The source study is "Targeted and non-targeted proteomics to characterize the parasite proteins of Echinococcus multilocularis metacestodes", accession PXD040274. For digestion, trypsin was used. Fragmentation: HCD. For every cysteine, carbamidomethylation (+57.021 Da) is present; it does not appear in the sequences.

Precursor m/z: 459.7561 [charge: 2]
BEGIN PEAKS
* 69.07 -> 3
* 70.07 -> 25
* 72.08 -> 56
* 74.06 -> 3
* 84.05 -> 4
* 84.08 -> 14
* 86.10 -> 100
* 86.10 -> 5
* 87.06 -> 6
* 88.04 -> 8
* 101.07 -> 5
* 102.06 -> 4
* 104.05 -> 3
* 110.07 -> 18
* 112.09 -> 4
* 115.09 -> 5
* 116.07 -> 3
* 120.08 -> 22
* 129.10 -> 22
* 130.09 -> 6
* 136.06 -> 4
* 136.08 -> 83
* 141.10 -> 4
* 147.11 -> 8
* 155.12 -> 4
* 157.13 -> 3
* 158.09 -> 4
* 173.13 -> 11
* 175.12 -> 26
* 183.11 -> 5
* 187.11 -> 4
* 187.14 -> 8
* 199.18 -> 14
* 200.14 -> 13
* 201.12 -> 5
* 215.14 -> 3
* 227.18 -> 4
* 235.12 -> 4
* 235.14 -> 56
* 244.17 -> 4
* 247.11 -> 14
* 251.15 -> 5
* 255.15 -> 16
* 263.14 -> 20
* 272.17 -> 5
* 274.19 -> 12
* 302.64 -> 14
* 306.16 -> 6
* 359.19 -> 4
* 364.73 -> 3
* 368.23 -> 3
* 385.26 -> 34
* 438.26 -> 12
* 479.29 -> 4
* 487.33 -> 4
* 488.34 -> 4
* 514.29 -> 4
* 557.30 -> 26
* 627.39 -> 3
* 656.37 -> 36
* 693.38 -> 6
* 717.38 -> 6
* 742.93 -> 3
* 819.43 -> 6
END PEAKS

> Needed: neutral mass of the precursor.
917.498 Da; that is (m/z − 1.00728) times 2.

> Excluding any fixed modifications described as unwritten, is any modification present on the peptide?
The answer is no.

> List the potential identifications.
VYVGDLPR
Confidence: secure
Alternatives: none in contention

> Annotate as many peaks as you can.
175.12 y1; 272.17 y2; 385.26 y3; 557.30 y5; 656.37 y6; 263.14 b2; 158.09 y1-NH3; 255.15 y2-NH3; 368.23 y3-NH3; 235.14 a2; 70.07 Imm-P; 72.08 Imm-V; 86.10 Imm-L/I; 88.04 Imm-D; 112.09 Imm-R-NH3; 136.08 Imm-Y

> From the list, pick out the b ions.
b2.

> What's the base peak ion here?
m/z 86.10 = Imm-L/I; the immonium ion of leucine or isoleucine.